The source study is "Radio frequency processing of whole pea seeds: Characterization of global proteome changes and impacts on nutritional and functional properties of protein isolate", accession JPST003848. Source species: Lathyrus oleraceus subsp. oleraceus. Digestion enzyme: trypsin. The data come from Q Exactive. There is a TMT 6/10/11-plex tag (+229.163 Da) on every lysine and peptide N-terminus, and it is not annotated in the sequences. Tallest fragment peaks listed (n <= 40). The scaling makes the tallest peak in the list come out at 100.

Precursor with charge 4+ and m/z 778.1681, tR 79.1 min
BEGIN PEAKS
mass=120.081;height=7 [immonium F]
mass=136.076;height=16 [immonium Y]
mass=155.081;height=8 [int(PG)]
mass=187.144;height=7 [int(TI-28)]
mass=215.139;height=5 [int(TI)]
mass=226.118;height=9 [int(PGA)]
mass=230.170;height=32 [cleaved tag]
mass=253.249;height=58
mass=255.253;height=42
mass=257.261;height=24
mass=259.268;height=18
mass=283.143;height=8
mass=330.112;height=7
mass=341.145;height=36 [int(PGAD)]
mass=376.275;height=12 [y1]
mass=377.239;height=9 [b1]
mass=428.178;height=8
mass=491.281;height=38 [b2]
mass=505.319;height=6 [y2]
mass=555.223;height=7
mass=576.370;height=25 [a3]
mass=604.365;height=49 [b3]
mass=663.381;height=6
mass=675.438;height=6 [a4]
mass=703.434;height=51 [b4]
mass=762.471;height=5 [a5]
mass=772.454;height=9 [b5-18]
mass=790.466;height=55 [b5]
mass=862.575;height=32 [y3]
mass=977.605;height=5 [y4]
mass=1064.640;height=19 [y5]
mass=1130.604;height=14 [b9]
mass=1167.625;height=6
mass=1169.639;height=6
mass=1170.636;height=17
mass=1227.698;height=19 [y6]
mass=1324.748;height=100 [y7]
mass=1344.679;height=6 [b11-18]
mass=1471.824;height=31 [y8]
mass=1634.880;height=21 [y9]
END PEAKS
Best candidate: FNIVSPGADMTIYFPYSDKEK (very strong, 99%)
Elemental formula: C136[13C]12H224N27[15N]3O40S
Error: -0.6 ppm
Intensity explained: 75%
Bond coverage: 15 of 20
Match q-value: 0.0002
Precursor neutral mass: 3108.643 Da
Order taken from the database: P6-D9, M10-I12